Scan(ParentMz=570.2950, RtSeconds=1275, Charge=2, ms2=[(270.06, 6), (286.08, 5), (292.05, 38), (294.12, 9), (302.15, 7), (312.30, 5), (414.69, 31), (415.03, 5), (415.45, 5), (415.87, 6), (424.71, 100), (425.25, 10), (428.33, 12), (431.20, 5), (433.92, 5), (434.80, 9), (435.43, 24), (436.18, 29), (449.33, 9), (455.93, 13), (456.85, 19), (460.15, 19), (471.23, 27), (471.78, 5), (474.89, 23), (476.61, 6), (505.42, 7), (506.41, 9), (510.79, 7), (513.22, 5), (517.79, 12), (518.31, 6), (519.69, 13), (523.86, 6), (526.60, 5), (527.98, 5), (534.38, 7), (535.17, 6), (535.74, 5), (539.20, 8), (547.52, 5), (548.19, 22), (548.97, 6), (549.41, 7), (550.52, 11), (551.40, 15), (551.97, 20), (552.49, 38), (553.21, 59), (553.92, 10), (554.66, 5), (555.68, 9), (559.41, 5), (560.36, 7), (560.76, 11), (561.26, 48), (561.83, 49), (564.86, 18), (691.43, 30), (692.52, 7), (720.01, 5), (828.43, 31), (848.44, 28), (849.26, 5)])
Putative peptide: TPIHESAATGR, 99%
Calculated mass: 1138.5731 Da
Precursor error: +2.1 ppm
Intensity explained: 21%
Bonds covered: 4 of 10
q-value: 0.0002
Marked peaks:
691.43 → y7
828.43 → y8
414.69 → y8^2
471.23 → y9^2
519.69 → y10^2
449.33 → b4
294.12 → b3-H2O
431.20 → b4-H2O
561.26 → p-H2O^2
692.52 → y7 M+1

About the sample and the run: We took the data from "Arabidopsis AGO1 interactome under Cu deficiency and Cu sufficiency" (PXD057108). Taxonomy: Arabidopsis thaliana. Conditions of this sample: strain: Col-0; material: seedlings; time: 12 days growth; extract: Strep-Tactin affinity purification of TST-AGO1 complexes. Digestion of the proteins employed trypsin. Peptides were fragmented with CID and the spectra were recorded on Orbitrap Fusion. Fragment m/z values are accurate only to about 0.5.